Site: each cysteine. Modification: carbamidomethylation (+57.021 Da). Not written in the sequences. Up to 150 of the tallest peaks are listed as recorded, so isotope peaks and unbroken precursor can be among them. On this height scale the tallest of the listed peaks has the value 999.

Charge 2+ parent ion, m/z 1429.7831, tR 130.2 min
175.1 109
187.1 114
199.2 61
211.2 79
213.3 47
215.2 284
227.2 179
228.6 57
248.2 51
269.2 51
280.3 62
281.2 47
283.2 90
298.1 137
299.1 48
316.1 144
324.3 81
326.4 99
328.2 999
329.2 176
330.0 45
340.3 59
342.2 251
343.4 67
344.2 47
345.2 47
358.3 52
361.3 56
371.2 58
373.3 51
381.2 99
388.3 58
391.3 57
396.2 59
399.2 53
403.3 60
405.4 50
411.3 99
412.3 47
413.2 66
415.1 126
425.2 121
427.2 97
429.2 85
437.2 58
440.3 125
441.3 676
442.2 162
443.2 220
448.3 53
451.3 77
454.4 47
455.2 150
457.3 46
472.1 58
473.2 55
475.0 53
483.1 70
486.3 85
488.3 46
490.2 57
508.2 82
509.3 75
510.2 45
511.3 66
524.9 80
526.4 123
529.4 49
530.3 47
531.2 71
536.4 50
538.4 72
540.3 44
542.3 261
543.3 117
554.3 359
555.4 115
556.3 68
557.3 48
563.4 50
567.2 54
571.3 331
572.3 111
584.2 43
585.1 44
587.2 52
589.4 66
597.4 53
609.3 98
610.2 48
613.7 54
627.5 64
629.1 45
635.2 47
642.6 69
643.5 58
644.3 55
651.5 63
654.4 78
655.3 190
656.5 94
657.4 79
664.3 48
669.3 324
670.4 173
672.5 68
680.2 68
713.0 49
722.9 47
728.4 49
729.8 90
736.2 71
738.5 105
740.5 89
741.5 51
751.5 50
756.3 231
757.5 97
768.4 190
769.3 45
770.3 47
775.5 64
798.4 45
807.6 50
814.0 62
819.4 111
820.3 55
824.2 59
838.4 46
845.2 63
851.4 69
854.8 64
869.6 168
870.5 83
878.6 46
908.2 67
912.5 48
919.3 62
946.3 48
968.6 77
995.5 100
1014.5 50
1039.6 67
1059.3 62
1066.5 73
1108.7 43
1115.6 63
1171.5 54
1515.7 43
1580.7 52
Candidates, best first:
1. DVLLLDVTPLSLGIETM(+15.99)GGVM(+15.99)TPLITK	fairly confident, 90%
Mods: oxidation on M17 and oxidation on M21 | Monoisotopic mass: 2857.5432 Da | Precursor error: +2.9 ppm | Intensity explained: 38% | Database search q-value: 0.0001
Peaks accounted for: 187.1 a2 | 215.2 b2 | 248.2 y2 | 328.2 b3 | 361.3 y3 | 413.2 a4 | 441.3 b4 | 442.2 b4 iso1 | 526.4 a5 | 536.4 b5-H2O | 554.3 b5 | 555.4 b5 iso1 | 571.3 y5 | 572.3 y5 iso1 | 654.4 y6-H2O | 655.3 y6-NH3 | 656.5 y6-NH3 iso1 | 669.3 b6 | 670.4 b6 iso1 | 672.5 y6 | 740.5 a7 | 768.4 b7 | 769.3 b7 iso1 | 819.4 y7 | 820.3 y7 iso1 | 851.4 b8-H2O | 869.6 b8 | 870.5 b8 iso1 | 995.5 y19^2 | 1014.5 y10-H2O

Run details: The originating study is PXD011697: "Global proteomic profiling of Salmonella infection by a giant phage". Sample source (organism): Salmonella phage SPN3US. Sample details: material: cells; medium: M9CA medium with glucose. Protein digestion was performed with trypsin. The peptides were measured on Orbitrap Fusion Lumos. Fragment m/z values are accurate only to about 0.5.